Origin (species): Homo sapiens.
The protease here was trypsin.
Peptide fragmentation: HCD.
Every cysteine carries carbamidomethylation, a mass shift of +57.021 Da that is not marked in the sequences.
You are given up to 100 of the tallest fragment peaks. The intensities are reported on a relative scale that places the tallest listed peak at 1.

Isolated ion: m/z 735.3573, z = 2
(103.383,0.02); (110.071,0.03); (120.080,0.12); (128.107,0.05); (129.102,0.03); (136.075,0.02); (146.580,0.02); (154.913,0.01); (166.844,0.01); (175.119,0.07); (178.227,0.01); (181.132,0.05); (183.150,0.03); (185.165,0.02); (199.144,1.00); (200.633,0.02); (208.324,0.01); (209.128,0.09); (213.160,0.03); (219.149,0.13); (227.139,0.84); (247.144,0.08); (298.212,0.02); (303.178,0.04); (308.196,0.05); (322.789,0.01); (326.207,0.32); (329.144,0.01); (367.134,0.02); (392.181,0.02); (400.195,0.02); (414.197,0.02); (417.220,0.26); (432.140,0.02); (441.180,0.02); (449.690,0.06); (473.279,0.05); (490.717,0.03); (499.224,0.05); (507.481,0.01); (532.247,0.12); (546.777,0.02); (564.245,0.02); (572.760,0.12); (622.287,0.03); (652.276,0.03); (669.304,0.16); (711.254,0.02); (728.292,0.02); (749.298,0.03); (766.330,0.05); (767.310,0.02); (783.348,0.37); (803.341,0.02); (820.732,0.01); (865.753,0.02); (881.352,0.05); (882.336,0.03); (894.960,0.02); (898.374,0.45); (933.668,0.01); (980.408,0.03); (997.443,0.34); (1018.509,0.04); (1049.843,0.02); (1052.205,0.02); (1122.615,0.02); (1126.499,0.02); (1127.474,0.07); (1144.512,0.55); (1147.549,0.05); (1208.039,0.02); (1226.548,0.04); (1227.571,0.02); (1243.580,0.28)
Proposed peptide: (+42.01)-ALVFVDNHDNQR (confidence 99%)
Elemental formula: C63H96N20O21; Explained intensity: 87%; Measured neutral mass: 1468.700 Da
Assignments: 110.071 imm. H | 120.080 imm. F | 175.119 y(1) | 185.165 internal-LV-CO | 199.144 a(2) | 209.128 b(2)-H2O | 213.160 internal-LV | 219.149 internal-VF-CO | 227.139 b(2) | 247.144 internal-VF | 298.212 a(3) | 303.178 y(2) | 308.196 b(3)-H2O | 326.207 b(3) | 329.144 internal-VDN | 367.134 internal-DNH | 392.181 y(6)++ | 400.195 y(3)-NH3 | 417.220 y(3) | 441.180 y(7)-NH3++ | 449.690 y(7)++ | 473.279 b(4) | 490.717 y(8)-NH3++ | 499.224 y(8)++ | 532.247 y(4) | 564.245 y(9)-NH3++ | 572.760 y(9)++ | 652.276 y(5)-NH3 | 669.304 y(5) | 783.348 y(6) | 881.352 y(7)-NH3 | 898.374 y(7) | 980.408 y(8)-NH3 | 997.443 y(8) | 1126.499 y(9)-H2O | 1144.512 y(9) | 1226.548 y(10)-NH3 | 1243.580 y(10)